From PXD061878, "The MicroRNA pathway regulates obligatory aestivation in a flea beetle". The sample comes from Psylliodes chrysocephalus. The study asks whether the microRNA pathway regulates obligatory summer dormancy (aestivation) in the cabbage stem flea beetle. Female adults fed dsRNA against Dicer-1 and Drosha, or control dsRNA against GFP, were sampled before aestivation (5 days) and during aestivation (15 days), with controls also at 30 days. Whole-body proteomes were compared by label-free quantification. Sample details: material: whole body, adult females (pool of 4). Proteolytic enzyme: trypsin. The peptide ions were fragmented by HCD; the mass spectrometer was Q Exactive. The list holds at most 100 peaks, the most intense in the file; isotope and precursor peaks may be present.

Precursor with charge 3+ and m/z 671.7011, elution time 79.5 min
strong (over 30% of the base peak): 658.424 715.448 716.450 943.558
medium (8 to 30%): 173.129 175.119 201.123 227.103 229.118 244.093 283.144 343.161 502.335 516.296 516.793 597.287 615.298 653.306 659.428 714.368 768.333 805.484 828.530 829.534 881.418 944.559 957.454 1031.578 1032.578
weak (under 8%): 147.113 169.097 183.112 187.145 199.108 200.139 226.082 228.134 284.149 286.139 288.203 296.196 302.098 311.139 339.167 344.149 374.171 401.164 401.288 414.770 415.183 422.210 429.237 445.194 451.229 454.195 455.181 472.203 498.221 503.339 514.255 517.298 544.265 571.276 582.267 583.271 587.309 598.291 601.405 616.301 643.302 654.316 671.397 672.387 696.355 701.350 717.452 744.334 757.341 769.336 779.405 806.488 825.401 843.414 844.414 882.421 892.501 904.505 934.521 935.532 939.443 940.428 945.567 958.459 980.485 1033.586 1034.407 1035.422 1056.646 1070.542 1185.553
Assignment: VTLDDAVENIDIGGVTLLR (secure)
Backbone bonds with an ion: 16 of 18 | Protein match: Bifunctional purine biosynthesis protein ATIC (PSYICH_LOCUS1701, A0A9P0CFK2) | Location: 117-135 | Organism: Psylliodes chrysocephalus | Neutral mass: 2012.081 Da | Residues the ladder does not order: V1-T2, L3-D4
Fragment annotation:
a2: 173.129
y1: 175.119
b2-18: 183.112
int. NI-28: 200.139
b2: 201.123
int. EN-18: 226.082
int. NI: 228.134
int. LD: 229.118
int. EN: 244.093
int. DAV: 286.139
y2: 288.203
b3-18: 296.196
int. DDA: 302.098
int. VEN: 343.161
y3: 401.288
y8^2: 414.770
int. LDDA: 415.183
b4: 429.237
int. TLDD: 445.194
int. ENID: 472.203
y4: 502.335
y4 isotope: 503.339
b5: 544.265
b6-18: 597.287
b6-18 isotope: 598.291
y5: 601.405
b6: 615.298
b6 isotope: 616.301
y6: 658.424
y6 isotope: 659.428
b7-18: 696.355
b7: 714.368
y7: 715.448
y7 isotope: 716.450
y7 2nd isotope: 717.452
b8-18: 825.401
y8: 828.530
y8 isotope: 829.534
b8: 843.414
b8 isotope: 844.414
b9-18: 939.443
b9-17: 940.428
y9: 943.558
y9 isotope: 944.559
y9 2nd isotope: 945.567
b9: 957.454
b9 isotope: 958.459
y10: 1056.646
b10: 1070.542
b11: 1185.553